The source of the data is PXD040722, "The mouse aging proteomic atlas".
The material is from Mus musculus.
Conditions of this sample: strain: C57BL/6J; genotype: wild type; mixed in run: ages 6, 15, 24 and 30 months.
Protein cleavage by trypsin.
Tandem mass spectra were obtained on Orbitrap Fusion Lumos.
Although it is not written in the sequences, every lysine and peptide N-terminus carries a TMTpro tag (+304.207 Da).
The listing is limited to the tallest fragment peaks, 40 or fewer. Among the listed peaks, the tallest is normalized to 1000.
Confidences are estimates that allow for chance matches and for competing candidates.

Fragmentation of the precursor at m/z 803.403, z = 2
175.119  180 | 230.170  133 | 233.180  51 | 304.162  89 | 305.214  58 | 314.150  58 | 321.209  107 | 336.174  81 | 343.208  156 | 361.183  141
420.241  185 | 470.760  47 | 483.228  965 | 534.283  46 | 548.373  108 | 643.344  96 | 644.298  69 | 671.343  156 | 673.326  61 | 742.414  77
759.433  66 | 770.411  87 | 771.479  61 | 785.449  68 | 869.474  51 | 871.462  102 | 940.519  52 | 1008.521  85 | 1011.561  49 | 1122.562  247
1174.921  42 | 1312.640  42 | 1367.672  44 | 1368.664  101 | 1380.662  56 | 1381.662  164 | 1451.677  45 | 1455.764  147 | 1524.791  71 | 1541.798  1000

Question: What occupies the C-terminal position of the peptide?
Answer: Arginine, symbol R.

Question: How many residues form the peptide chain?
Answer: Residues: 12.

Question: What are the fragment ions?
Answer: 175.119: y1 +R, 304.162: y2 +E, 420.241: b1 +D, 534.283: b2 +N, 671.343: b3 +H, 770.411: b4 +V, 869.474: b5 +V, 940.519: b6 +A, 470.760: b6 2+, 1011.561: b7 +A, 673.326: y7-CH4SO, 871.462: y9-CH4SO, 1008.521: y10-CH4SO, 1122.562: y11-CH4SO, 643.344: a3, 742.414: a4, 305.214: whole tag

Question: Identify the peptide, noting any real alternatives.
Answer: DNHVVAAGSM[Oxidation]ER, high, 99%

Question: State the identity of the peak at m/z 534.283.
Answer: That's b2 at m/z 534.283, in other words the first 2 residues (DN), charge 1+.

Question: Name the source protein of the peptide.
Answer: Nicotinate-nucleotide pyrophosphorylase [carboxylating] (Qprt, Q91X91), residues 172 to 183.